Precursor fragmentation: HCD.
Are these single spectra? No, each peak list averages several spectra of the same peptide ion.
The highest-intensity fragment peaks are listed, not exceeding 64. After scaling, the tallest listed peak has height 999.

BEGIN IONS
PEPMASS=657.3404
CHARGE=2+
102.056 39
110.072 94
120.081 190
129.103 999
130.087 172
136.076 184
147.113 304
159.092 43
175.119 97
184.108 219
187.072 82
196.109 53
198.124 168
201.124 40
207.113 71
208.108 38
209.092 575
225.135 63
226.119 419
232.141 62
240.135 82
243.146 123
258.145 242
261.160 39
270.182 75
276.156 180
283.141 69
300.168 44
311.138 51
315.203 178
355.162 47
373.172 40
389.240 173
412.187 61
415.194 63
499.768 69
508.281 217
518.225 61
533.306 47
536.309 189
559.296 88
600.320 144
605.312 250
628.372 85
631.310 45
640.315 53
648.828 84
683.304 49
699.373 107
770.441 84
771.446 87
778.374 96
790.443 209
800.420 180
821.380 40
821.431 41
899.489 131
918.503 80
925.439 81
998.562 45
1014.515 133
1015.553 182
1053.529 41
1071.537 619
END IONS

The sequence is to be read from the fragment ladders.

From precursor m/z 657.3404 and charge 2+, the neutral mass comes to 1312.666 Da.

Here is the y series, read from the C-terminus and starting from water plus a proton (19.018):
y1 147.113: +128.095 = K
y2 276.156: +129.043 = E
y3 389.240: +113.084 = L/I
y4 536.309: +147.069 = F
y5 699.373: +163.064 = Y
y6 800.420: +101.047 = T
y7 899.489: +99.069 = V
y8 1014.515: +115.026 = D
y9 1071.537: +57.022 = G
The last y ion falls 242.14 short of MH+, which corresponds to a gap that could be E + L/I, or K + N

b-ion series, N-terminus onward, starting at 1.007 (a proton):
b2 243.146: +242.139 = a gap that could be E + L/I, or K + N
b3 300.168: +57.022 = G
b4 415.194: +115.026 = D
b? 778.374: +363.180 = residues not identified by this step
b? 925.439: +147.065 = F
Subtract the last b ion from the whole peptide (MH+, less water): 370.22 = residues not identified by this step

Together the steps give [242.139 Da]GDVTYFLEK, with each open stretch written as its mass. L = Leu or Ile.

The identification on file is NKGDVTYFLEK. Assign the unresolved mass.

- NK: calculated 242.138, observed 242.139
The peptide's calculated mass is 1312.666 Da.

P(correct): 0.99
Ions assigned: y1-H2O at 129.103, y9 at 1071.537, b2-NH3 at 226.119, y1 at 147.113, y2-H2O at 258.145, immonium F at 120.081, y4 at 536.309, immonium Y at 136.076, y2 at 276.156, y6 at 800.420, y3 at 389.240, y1-NH3 at 130.087, y10²⁺ at 600.320, y8 at 1014.515, y7 at 899.489, b2 at 243.146, y5 at 699.373, b7 at 778.374, precursor-NH3²⁺ at 648.828, b8 at 925.439, b3-NH3 at 283.141, b2-H2O at 225.135, b4 at 415.194, int. TYF at 412.187, int. YF at 311.138, b3 at 300.168, y9-H2O at 1053.529, int. VT at 201.124, int. GDVT at 373.172, int. FL at 261.160, immonium E at 102.056